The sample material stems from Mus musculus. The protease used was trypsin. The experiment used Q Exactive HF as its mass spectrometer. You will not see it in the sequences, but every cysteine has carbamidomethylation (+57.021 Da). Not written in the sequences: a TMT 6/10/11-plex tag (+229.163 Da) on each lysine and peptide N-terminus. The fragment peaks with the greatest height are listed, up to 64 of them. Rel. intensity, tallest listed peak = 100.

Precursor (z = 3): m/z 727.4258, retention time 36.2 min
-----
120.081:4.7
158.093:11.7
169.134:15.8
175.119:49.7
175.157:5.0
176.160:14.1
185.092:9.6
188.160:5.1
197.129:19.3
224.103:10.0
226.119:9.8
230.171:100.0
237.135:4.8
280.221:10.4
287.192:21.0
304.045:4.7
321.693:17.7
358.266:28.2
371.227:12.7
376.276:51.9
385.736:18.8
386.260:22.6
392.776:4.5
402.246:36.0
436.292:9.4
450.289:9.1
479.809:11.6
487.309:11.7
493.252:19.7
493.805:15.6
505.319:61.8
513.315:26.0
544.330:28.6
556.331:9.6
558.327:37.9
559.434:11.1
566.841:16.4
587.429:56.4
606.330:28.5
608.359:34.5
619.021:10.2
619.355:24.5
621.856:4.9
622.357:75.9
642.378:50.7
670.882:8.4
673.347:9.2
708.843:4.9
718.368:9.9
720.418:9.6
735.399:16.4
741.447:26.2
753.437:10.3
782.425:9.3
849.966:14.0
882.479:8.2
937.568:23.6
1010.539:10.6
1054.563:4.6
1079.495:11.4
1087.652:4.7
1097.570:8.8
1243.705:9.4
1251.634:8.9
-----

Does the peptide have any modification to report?
No, none to report.

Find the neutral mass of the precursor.
It is 2179.256 Da, since (m/z − 1.00728) × 3 gives that value.

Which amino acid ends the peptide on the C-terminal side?
K, that is, lysine.

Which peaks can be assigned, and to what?
230.171: cleaved tag, 321.693: y3 2+, 358.266: y1-H2O, 371.227: y4 2+, 376.276: y1, 450.289: b4 2+, 487.309: y2-H2O, 493.805: b5 2+, 505.319: y2, 558.327: b6 2+, 559.434: a1, 587.429: b1, 622.357: b7 2+, 642.378: y3, 670.882: b8 2+, 720.418: b9 2+, 741.447: y4, 937.568: y6, 1243.705: b7

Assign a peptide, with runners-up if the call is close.
KPQSSEQPVVHEK, very high